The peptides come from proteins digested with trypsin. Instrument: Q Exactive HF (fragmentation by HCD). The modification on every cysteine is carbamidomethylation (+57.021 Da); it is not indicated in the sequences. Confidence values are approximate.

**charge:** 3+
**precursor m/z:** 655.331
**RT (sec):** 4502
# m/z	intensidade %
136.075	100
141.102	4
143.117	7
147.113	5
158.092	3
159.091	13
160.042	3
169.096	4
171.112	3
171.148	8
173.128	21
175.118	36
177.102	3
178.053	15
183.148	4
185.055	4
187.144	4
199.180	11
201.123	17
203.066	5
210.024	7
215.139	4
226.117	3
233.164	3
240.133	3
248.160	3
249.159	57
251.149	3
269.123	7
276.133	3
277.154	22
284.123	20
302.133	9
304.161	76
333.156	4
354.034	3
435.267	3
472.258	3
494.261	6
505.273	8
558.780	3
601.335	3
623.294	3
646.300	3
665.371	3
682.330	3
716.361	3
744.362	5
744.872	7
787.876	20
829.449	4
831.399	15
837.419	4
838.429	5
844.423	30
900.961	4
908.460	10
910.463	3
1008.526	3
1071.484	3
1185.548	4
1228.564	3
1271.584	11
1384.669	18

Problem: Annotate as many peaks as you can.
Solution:
175.12	y1 +R
304.16	y2 +E
831.40	y7
494.26	y8++ +R
558.78	y9++ +E
623.29	y10++ +E
744.36	y12++ +LE
787.88	y13++ +S
844.42	y14++ +L
900.96	y15++ +L
277.15	b2 +YL
158.09	y1-NH3
1228.56	y10-NH3
249.16	a2
141.10	int(PA-CO)
169.10	int(PA)
173.13	int(LS-CO)
201.12	int(LS)
136.08	Imm-Y

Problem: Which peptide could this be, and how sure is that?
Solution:
* YLLSLEEERPALMDER: almost certain, 99%

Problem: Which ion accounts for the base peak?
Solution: Ion: Imm-Y. m/z: 136.075. Corresponds to the immonium ion of tyrosine.